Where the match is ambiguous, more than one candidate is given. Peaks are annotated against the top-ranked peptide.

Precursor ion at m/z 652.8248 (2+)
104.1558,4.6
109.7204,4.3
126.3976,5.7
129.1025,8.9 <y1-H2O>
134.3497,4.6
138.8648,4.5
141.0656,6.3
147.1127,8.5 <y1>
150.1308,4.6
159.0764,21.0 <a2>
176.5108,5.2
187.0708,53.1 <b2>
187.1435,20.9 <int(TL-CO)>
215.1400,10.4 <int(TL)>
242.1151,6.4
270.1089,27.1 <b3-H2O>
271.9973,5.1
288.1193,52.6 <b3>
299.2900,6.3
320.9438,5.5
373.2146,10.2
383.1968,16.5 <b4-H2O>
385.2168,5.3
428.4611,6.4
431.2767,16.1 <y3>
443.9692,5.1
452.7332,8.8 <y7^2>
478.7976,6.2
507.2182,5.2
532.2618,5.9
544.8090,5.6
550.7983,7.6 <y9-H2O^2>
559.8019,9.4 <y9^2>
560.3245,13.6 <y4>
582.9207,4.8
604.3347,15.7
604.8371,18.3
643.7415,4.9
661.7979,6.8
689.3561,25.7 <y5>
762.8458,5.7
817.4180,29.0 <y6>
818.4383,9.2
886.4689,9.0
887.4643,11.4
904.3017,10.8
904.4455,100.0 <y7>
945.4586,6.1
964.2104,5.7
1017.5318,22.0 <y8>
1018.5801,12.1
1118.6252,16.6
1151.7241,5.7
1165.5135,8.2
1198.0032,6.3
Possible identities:
* GETLSQEEQRK (prob. 99%)
Mods: none
Chemical formula: C52H89N17O22
Mass error: -1.3 ppm
Share of listed intensity explained: 63%
Bond coverage: 8 of 10
Species: Homo sapiens
Observed mass: 1303.635 Da
Order not fixed by the main ion series: G1-E2, Q9-R10

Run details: Taxonomy: Homo sapiens. The proteins were cleaved with trypsin. Ion dissociation was performed by HCD.